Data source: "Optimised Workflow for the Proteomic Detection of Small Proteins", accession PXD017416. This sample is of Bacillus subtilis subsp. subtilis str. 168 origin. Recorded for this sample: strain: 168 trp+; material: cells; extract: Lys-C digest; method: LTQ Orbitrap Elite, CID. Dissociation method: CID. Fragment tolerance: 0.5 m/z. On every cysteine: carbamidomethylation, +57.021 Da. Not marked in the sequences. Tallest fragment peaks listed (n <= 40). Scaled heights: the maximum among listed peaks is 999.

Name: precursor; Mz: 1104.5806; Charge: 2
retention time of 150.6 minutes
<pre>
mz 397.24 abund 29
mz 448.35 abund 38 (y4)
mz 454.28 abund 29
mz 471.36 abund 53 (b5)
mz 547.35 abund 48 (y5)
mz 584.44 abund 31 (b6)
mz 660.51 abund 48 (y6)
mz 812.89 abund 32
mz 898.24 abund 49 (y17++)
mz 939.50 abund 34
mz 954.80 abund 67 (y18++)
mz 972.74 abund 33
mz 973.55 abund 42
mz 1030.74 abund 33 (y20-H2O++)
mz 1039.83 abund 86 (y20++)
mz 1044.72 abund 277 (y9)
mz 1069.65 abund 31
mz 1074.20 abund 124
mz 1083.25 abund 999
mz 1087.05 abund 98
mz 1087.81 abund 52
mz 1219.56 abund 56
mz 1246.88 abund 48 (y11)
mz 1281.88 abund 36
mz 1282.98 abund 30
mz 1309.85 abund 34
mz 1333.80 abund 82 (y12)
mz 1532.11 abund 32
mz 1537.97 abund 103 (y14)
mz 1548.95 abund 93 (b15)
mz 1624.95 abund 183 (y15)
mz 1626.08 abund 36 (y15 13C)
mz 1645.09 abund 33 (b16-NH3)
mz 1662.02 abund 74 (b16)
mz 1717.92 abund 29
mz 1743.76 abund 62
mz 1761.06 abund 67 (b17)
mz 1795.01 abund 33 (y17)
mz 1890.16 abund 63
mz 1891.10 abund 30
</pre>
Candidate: [+43.0058]-SGLLGISGFSSDLRDIVEATK [85%]
Modifications: carbamylation on the N-terminus
Chemical formula: C95H158N26O34
Calculated mass: 2207.1434 Da
Share of listed intensity explained: 44%
Bond coverage: 12 of 20
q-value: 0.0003
Taxon: Bacillus subtilis
Order not shown by the fragments: G2-L3, G8-F9, S11-D12, L13-D15, E18-K21